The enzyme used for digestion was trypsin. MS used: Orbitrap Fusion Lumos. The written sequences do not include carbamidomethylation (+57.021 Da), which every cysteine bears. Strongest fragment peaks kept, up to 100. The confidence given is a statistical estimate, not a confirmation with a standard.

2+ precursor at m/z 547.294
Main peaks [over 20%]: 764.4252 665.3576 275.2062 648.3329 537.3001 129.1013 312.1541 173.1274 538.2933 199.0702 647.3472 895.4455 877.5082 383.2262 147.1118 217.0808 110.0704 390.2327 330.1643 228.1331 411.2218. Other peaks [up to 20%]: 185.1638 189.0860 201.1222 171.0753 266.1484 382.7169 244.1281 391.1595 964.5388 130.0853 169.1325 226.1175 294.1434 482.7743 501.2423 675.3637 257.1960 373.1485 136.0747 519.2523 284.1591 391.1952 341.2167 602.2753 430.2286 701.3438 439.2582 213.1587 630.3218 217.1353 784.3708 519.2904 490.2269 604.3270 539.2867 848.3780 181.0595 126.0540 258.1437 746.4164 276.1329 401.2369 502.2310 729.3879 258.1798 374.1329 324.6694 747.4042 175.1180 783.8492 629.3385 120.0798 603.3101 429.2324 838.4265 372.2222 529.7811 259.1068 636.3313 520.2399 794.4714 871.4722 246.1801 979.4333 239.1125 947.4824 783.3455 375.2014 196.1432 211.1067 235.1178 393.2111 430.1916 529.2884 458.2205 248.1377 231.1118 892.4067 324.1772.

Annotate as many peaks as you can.
ion	m/z
y(1)	147.1118
y(2)	275.2062
y(3)	390.2327
y(4)	537.3001
y(5)	665.3576
y(6)	764.4252
y(6)^2+	382.7169
y(7)	877.5082
y(7)^2+	439.2582
y(8)	964.5388
y(8)^2+	482.7743
b(2)	217.0808
b(3)	330.1643
b(4)	429.2324
b(8)	947.4824
y(1)-18	129.1013
y(1)-17	130.0853
y(2)-18	257.1960
y(2)-17	258.1798
y(3)-18	372.2222
y(4)-18	519.2904
y(5)-18	647.3472
y(5)-17	648.3329
y(5)-18^2+	324.1772
y(5)-17^2+	324.6694
y(6)-18	746.4164
y(6)-17	747.4042
b(2)-18	199.0702
b(3)-18	312.1541
b(4)-18	411.2218
a(2)	189.0860
a(4)	401.2369
precursor-18^2+	538.2933
int(LV-28)	185.1638
int(LV)	213.1587
int(VQ)	228.1331
int(DK)	244.1281
int(QF-28)	248.1377
int(QF)	276.1329
int(LVQ)	341.2167
int(VQF)	375.2014
int(QFD)	391.1595
int(FDK)	391.1952
int(VQFD)	490.2269
int(QFDK)	519.2523
immonium F	120.0798

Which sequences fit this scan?
  ESLVQFDKK (confidence 0.99)
Looks chimeric with: SLGYATQEVK, 2+, precursor 548.28. Ions: b(2) 201.1222, y(2) 246.1801, b(3) 258.1437, y(5) 604.3270, y(6) 675.3637, y(7) 838.4265, y(8) 895.4455